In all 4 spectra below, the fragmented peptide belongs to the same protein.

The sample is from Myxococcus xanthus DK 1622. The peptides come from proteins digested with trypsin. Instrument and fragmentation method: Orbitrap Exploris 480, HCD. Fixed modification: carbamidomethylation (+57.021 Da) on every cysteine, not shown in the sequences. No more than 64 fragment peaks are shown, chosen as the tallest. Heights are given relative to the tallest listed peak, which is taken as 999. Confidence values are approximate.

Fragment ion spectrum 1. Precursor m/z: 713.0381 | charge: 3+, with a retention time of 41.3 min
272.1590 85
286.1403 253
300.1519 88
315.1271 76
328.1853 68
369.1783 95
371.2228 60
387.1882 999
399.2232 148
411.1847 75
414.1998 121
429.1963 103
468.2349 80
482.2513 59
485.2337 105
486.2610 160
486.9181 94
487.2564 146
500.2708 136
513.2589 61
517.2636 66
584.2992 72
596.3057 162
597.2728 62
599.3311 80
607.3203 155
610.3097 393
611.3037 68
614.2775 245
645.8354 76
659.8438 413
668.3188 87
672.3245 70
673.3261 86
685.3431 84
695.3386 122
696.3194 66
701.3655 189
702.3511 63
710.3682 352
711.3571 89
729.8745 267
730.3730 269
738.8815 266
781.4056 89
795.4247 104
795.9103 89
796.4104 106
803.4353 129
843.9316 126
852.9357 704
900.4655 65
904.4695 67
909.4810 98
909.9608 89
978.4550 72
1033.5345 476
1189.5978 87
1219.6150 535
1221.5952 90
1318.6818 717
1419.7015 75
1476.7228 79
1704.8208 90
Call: LQVEHPVTEWVTGLDLVAM
How sure: 99%
Other contenders: none in contention
Explained peaks:
- 387.1882: int. TGLD
- 1318.6818: b(11)
- 852.9357: b(15) 2+
- 1219.6150: b(10)
- 1033.5345: b(9)
- 659.8438: b(11) 2+
- 610.3097: b(10) 2+
- 710.3682: b(12) 2+
- 730.3730: b(13)-NH3 2+
- 729.8745: b(13)-H2O 2+
- 738.8815: b(13) 2+
- 286.1403: int. GLD
- 701.3655: b(12)-H2O 2+
- 607.3203: b(5)
- 399.2232: int. GLDL
- 803.4353: b(7)
- 843.9316: b(15)-H2O 2+
- 795.4247: b(14) 2+
- 909.4810: b(16) 2+
- 272.1590: int. TGL
- 328.1853: int. DLV
- 517.2636: b(9) 2+
- 900.4655: b(16)-H2O 2+

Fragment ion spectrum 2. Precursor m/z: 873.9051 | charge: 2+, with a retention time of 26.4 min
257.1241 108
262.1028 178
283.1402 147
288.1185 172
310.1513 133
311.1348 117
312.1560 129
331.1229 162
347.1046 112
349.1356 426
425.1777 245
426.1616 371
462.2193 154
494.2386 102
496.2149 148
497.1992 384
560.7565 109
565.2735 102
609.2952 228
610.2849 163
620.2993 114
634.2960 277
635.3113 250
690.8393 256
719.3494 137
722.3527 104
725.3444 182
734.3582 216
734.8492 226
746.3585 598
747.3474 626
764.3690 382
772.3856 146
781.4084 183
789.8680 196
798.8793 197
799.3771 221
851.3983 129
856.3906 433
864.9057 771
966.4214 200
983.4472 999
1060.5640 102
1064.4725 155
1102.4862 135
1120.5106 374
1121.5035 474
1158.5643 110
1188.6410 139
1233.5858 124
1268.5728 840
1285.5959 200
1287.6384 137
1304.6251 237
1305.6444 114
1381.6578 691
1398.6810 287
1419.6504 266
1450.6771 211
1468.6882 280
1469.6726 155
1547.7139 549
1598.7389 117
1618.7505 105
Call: QAGADAIHPGYGFLSEN
How sure: 99%
Other contenders: none in contention
Explained peaks:
- 983.4472: y(9)
- 1268.5728: b(13)-NH3
- 864.9057: parent-H2O 2+
- 1381.6578: b(14)-NH3
- 747.3474: b(8)-NH3
- 746.3585: b(8)-H2O
- 1547.7139: y(15)
- 1121.5035: b(12)-NH3
- 349.1356: y(3)
- 497.1992: b(6)-NH3
- 764.3690: b(8)
- 1120.5106: y(10)
- 426.1616: b(5)-NH3
- 1398.6810: b(14)
- 1468.6882: b(15)-NH3
- 634.2960: b(13)-H2O 2+
- 1419.6504: y(13)
- 690.8393: b(14)-H2O 2+
- 425.1777: b(5)-H2O
- 1304.6251: y(12)
- 734.8492: b(15)-NH3 2+
- 799.3771: b(16)-H2O 2+ 13C
- 734.3582: b(15)-H2O 2+
- 966.4214: y(9)-NH3
- 1285.5959: b(13)
- 798.8793: b(16)-H2O 2+
- 262.1028: y(2)
- 610.2849: b(7)-NH3
- 331.1229: y(3)-H2O
- 1064.4725: b(11)-NH3
- 462.2193: y(4)
- 496.2149: b(6)-H2O
- 1102.4862: y(10)-H2O
- 310.1513: b(4)-H2O
- 1233.5858: y(11)
- 311.1348: b(4)-NH3
- 560.7565: y(10) 2+
- 257.1241: b(3)
- 1618.7505: y(16)

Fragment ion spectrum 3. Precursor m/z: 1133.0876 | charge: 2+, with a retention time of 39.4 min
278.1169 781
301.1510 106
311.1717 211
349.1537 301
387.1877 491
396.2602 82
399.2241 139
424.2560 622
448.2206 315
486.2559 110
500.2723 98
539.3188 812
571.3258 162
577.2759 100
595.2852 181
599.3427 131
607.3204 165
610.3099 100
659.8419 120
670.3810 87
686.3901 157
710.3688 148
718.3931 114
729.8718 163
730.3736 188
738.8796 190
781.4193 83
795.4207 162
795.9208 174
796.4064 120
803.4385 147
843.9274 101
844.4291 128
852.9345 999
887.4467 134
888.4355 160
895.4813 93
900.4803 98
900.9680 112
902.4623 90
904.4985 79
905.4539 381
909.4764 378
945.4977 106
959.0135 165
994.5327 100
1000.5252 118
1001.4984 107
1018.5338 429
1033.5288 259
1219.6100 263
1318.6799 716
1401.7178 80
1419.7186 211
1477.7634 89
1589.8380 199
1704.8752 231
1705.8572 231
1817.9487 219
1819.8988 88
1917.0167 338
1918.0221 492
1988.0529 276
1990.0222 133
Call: LQVEHPVTEWVTGLDLVAMQ
How sure: 99%
Other contenders: none in contention
Explained peaks:
- 852.9345: b(15) 2+
- 278.1169: y(2)
- 1318.6799: b(11)
- 1918.0221: b(17) 13C
- 387.1877: int. TGLD
- 909.4764: b(16) 2+
- 1917.0167: b(17)
- 448.2206: y(4)
- 349.1537: y(3)
- 1988.0529: b(18)
- 1219.6100: b(10)
- 1033.5288: b(9)
- 1704.8752: b(15)
- 1817.9487: b(16)
- 1419.7186: b(12)
- 1589.8380: b(14)
- 738.8796: b(13) 2+
- 730.3736: b(13)-NH3 2+
- 795.9208: b(14) 2+ 13C
- 607.3204: b(5)
- 959.0135: b(17) 2+
- 729.8718: b(13)-H2O 2+
- 795.4207: b(14) 2+
- 710.3688: b(12) 2+
- 803.4385: b(7)
- 399.2241: int. GLDL
- 844.4291: b(15)-NH3 2+
- 659.8419: b(11) 2+
- 900.9680: b(16)-NH3 2+
- 843.9274: b(15)-H2O 2+
- 610.3099: b(10) 2+
- 994.5327: b(18) 2+
- 900.4803: b(16)-H2O 2+
- 1401.7178: b(12)-H2O
- 904.4985: b(8)

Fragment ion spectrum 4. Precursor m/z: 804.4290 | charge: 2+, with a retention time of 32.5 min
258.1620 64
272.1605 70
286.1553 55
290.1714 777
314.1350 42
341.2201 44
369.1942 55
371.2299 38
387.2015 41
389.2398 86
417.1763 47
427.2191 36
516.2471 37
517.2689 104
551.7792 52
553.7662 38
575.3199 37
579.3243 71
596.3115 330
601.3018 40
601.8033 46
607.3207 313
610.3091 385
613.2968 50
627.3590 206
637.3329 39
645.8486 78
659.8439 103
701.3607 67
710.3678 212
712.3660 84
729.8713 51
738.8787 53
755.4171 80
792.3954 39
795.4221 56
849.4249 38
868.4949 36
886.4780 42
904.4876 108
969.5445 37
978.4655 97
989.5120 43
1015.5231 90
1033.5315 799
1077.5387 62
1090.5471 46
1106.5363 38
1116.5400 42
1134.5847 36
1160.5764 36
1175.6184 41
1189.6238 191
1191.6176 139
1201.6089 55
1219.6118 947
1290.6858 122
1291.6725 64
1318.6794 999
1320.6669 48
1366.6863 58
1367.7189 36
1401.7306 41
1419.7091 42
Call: LQVEHPVTEWVTGL
How sure: 90%
Other contenders: none in contention
Explained peaks:
- 1318.6794: b(11)
- 1219.6118: b(10)
- 1033.5315: b(9)
- 290.1714: y(3)
- 610.3091: b(10) 2+
- 607.3207: b(5)
- 710.3678: b(12) 2+
- 1191.6176: a(10)
- 1290.6858: a(11)
- 904.4876: b(8)
- 517.2689: b(9) 2+
- 659.8439: b(11) 2+
- 1015.5231: b(9)-H2O
- 389.2398: y(4)
- 712.3660: int. PVTEWV
- 579.3243: a(5)
- 272.1605: y(3)-H2O
- 701.3607: b(12)-H2O 2+
- 258.1620: int. WV-CO
- 795.4221: parent-H2O 2+
- 286.1553: int. WV
- 369.1942: int. WVT-H2O
- 1201.6089: b(10)-H2O
- 738.8787: b(13) 2+
- 729.8713: b(13)-H2O 2+
- 613.2968: int. PVTEW
- 417.1763: int. TEW
- 601.8033: b(10)-H2O 2+ 13C
- 341.2201: b(3)
- 886.4780: b(8)-H2O
- 387.2015: int. WVT
- 601.3018: b(10)-H2O 2+
- 371.2299: y(4)-H2O
- 575.3199: y(5)
- 516.2471: int. VTEW
- 427.2191: int. PVTE

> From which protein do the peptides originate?
Propionyl-CoA carboxylase, alpha subunit (pccA, Q1DDA2).

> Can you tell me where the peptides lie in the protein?
QAGADAIHPGYGFLSEN (74-90), LQVEHPVTEWVTGL (295-308), LQVEHPVTEWVTGLDLVAM (295-313), LQVEHPVTEWVTGLDLVAMQ (295-314).

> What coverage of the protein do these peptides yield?
Together they cover 37 out of 505 residues (7%).